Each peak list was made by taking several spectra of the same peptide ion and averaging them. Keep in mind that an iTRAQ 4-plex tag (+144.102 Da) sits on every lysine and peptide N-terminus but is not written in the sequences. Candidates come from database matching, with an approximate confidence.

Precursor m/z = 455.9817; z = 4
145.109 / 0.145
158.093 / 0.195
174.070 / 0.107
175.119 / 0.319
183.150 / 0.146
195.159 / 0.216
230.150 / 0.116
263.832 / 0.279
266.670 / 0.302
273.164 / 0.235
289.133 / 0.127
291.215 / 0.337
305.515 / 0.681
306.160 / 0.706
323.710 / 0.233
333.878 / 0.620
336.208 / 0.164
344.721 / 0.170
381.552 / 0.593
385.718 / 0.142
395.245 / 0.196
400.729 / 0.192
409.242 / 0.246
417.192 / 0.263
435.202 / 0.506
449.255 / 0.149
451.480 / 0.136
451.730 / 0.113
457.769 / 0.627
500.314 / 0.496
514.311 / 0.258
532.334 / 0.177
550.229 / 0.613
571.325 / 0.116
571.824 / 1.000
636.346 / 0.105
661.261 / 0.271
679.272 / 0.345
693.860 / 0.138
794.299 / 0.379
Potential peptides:
1. KDREPIDEDEMR (0.99)
Share of listed intensity explained: 76%
Bonds covered: 10 of 11
From protein: DNA/RNA-binding protein ALBA1 (ALBA1, Q8IAX8)
Peak assignments: y1+ at 175.119 | y2+ at 306.160 | y3+ at 435.202 | y4+ at 550.229 | y5+ at 679.272 | y6+ at 794.299 | b2+ at 532.334 | b2++ at 266.670 | b3++ at 344.721 | b3+++ at 230.150 | b4++ at 409.242 | b4+++ at 273.164 | b5++ at 457.769 | b5+++ at 305.515 | b6++ at 514.311 | b7++ at 571.824 | b7+++ at 381.552 | b8++ at 636.346 | b9++ at 693.860 | y1-NH3+ at 158.093 | y2-NH3+ at 289.133 | y3-H2O+ at 417.192 | y5-H2O+ at 661.261 | b3-NH3++ at 336.208 | b4-NH3++ at 400.729 | b5-NH3++ at 449.255 | precursor-H2O++++ at 451.480 | precursor-NH3++++ at 451.730 | tag ion at 145.109

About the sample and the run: The sample derives from Plasmodium falciparum. Fragmentation was done with HCD.